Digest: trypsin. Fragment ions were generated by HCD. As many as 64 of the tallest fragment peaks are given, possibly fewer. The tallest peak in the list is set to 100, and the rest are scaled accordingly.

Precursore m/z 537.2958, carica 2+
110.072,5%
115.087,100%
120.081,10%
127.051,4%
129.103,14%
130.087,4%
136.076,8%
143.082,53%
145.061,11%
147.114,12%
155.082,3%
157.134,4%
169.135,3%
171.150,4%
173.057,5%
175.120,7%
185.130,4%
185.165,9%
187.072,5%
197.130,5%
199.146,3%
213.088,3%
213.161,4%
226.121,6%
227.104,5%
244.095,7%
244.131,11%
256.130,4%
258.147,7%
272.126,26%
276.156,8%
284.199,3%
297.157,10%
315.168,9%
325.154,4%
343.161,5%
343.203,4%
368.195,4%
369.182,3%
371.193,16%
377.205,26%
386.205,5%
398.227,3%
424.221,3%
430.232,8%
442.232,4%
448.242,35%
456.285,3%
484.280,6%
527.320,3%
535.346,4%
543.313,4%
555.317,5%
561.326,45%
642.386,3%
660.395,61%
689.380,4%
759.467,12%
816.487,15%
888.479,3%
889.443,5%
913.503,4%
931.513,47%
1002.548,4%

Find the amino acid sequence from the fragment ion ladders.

The precursor ion (m/z 537.2958, charge 2+) has a neutral mass of 1072.577 Da.

y series read C-terminus first; origin at water plus a proton (19.018):
y1 147.114: +128.096 = K
y2 276.156: +129.042 = E
y3 377.205: +101.049 = T
y4 448.242: +71.037 = A
y5 561.326: +113.084 = L/I
y6 660.395: +99.069 = V
y7 759.467: +99.072 = V
y8 816.487: +57.020 = G
y9 931.513: +115.026 = maybe D
y10 1002.548: +71.035 = A
Interval from the last y ion to the full peptide (MH+): 71.04 = A

Combined: AA[gap 115.026]GVVLATEK. These steps give only the mass of each gap. Leu and Ile weigh the same, so both are written L.

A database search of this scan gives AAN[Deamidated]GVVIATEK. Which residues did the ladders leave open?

115.026 Da is N[Deamidated], whose residues add up to 115.027.
Total: 1072.576 Da calculated, 1072.577 Da from the precursor.

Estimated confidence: 99%
What each peak is: a2 at 115.087; y1-H2O at 129.103; y1-NH3 at 130.087; b2 at 143.082; int. N[Deamidated]G-CO at 145.061; y1 at 147.114; int. IA-CO at 157.134; int. VV-CO at 171.150; int. N[Deamidated]G at 173.057; int. IA at 185.130; int. VI-CO at 185.165; int. AN[Deamidated] at 187.072; int. VV at 199.146; int. VI at 213.161; int. AN[Deamidated]G at 244.095; y2-H2O at 258.147; int. N[Deamidated]GV at 272.126; y2 at 276.156; int. VIA at 284.199; int. AN[Deamidated]GV at 343.161; int. N[Deamidated]GVV at 371.193; y3 at 377.205; y4-H2O at 430.232; y4 at 448.242; y5-H2O at 543.313; y5 at 561.326; y6-H2O at 642.386; y6 at 660.395; y7 at 759.467; y8 at 816.487; y9-H2O at 913.503; y9 at 931.513; y10 at 1002.548